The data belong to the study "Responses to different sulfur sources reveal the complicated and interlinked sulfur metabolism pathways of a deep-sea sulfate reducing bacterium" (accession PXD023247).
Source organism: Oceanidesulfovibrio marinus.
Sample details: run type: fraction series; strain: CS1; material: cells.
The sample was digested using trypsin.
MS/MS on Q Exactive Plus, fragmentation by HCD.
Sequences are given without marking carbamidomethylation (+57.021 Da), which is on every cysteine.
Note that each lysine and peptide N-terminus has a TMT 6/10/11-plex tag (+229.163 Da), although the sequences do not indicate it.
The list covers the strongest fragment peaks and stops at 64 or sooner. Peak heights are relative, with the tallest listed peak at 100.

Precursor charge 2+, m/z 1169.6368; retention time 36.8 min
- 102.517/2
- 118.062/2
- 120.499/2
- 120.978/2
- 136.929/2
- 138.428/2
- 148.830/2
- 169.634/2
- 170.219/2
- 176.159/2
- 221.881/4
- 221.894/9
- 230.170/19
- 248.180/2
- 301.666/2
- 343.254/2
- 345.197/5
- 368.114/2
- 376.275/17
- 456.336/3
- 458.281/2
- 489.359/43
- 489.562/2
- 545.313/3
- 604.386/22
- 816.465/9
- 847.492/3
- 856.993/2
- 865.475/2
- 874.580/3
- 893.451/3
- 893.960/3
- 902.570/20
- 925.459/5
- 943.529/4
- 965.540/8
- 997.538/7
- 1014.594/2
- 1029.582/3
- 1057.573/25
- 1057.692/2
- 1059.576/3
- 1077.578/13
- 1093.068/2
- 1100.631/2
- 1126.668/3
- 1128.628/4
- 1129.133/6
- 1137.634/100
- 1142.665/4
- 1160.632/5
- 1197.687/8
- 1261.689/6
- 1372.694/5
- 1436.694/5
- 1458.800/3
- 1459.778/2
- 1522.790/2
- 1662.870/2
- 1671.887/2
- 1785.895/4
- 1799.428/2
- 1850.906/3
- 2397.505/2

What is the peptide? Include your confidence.
DLSKPM[Oxidation]DFNPDDIK, near certain

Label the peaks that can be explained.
[(230.170, "cleaved tag"), (345.197, "b1"), (376.275, "y1"), (458.281, "b2"), (489.359, "y2"), (545.313, "b3"), (604.386, "y3"), (816.465, "y5"), (874.580, "a4"), (902.570, "b4"), (925.459, "b12 2+"), (965.540, "y13-CH4SO 2+"), (997.538, "y13 2+"), (1077.578, "y7"), (1137.634, "parent-CH4SO 2+"), (1160.632, "parent-H2O 2+"), (1197.687, "b7-CH4SO"), (1261.689, "b7"), (1372.694, "y10-CH4SO"), (1436.694, "y10"), (1458.800, "b9-CH4SO"), (1522.790, "b9"), (1785.895, "b12-CH4SO")]

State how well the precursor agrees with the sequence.
+4.1 ppm, based on a calculated m/z of 1169.6320.

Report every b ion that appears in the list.
b1, b2, b3, b4, b7, b9 and b12.

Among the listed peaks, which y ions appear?
y1, y2, y3, y5, y7, y10 and y13.

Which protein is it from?
Periplasmic [NiFe] hydrogenase large subunit (DQK91_07035, A0A6P1ZIP9), residues 310 to 323.